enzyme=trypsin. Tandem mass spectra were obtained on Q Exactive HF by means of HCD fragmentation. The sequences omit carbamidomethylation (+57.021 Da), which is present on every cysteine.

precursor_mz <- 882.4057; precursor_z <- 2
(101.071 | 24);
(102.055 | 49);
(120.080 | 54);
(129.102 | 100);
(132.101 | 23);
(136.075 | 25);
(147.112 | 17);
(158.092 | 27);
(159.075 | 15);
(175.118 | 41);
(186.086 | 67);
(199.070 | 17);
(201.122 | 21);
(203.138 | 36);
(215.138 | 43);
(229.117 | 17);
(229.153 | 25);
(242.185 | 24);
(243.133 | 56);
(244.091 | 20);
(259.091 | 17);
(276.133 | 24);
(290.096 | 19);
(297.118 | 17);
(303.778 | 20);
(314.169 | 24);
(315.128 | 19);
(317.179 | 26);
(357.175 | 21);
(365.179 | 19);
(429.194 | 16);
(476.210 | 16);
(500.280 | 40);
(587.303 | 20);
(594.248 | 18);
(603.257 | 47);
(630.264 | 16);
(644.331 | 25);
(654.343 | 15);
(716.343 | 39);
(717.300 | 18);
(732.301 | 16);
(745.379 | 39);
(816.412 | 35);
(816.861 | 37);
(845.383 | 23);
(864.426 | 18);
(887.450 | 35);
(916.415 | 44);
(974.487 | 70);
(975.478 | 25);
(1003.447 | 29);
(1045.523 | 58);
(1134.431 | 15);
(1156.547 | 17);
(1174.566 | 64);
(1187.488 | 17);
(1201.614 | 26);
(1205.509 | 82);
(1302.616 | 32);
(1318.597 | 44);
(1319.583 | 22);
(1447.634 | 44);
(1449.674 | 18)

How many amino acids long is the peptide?
It has 16 residues.

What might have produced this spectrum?
LKESEEEASSDLENAL (prob. 99%)

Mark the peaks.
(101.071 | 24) ?;
(102.055 | 49) imm. E;
(120.080 | 54) ?;
(129.102 | 100) ?;
(132.101 | 23) y1;
(136.075 | 25) ?;
(147.112 | 17) ?;
(158.092 | 27) ?;
(159.075 | 15) ?;
(175.118 | 41) ?;
(186.086 | 67) ?;
(199.070 | 17) ?;
(201.122 | 21) ?;
(203.138 | 36) y2;
(215.138 | 43) ?;
(229.117 | 17) ?;
(229.153 | 25) ?;
(242.185 | 24) b2;
(243.133 | 56) ?;
(244.091 | 20) ?;
(259.091 | 17) ?;
(276.133 | 24) ?;
(290.096 | 19) internal SSD;
(297.118 | 17) internal ENA-H2O;
(303.778 | 20) ?;
(314.169 | 24) ?;
(315.128 | 19) internal ENA;
(317.179 | 26) y3;
(357.175 | 21) internal LEN;
(365.179 | 19) ?;
(429.194 | 16) y4-NH3;
(476.210 | 16) ?;
(500.280 | 40) ?;
(587.303 | 20) b5;
(594.248 | 18) b11-H2O 2+;
(603.257 | 47) b11 2+;
(630.264 | 16) ?;
(644.331 | 25) ?;
(654.343 | 15) ?;
(716.343 | 39) b6;
(717.300 | 18) ?;
(732.301 | 16) ?;
(745.379 | 39) ?;
(816.412 | 35) ?;
(816.861 | 37) b15 2+;
(845.383 | 23) b7;
(864.426 | 18) ?;
(887.450 | 35) ?;
(916.415 | 44) b8;
(974.487 | 70) ?;
(975.478 | 25) ?;
(1003.447 | 29) b9;
(1045.523 | 58) ?;
(1134.431 | 15) ?;
(1156.547 | 17) ?;
(1174.566 | 64) ?;
(1187.488 | 17) b11-H2O;
(1201.614 | 26) ?;
(1205.509 | 82) b11;
(1302.616 | 32) ?;
(1318.597 | 44) b12;
(1319.583 | 22) ?;
(1447.634 | 44) b13;
(1449.674 | 18) ?